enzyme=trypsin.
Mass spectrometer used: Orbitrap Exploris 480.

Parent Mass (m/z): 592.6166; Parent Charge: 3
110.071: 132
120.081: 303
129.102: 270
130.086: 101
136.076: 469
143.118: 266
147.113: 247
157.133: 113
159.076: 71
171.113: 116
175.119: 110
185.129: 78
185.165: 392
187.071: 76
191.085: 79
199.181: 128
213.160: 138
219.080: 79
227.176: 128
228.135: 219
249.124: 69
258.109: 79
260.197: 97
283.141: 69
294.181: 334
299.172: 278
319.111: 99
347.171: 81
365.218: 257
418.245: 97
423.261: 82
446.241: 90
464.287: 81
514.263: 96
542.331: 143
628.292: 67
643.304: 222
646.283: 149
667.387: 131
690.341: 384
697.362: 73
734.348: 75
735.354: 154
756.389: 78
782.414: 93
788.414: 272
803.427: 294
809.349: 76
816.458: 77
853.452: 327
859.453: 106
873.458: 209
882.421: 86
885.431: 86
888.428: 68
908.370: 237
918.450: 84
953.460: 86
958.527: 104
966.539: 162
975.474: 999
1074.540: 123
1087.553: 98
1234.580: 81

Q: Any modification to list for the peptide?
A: Yes; carbamidomethylation on C2.

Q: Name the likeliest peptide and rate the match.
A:
  KC[Carbamidomethyl]VEEYNADMIYLK (confident)

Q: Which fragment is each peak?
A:
147.113	y1 +K
260.197	y2 +L
423.261	y3 +Y
667.387	y5 +MI
782.414	y6 +D
853.452	y7 +A
646.283	b5
809.349	b6 +Y
129.102	y1-H2O
130.086	y1-NH3
735.354	y12-H2O 2+
888.428	parent 2+
136.076	Imm-Y

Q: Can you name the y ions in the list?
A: y1, y2, y3, y5, y6 and y7.

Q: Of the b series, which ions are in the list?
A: b5 and b6.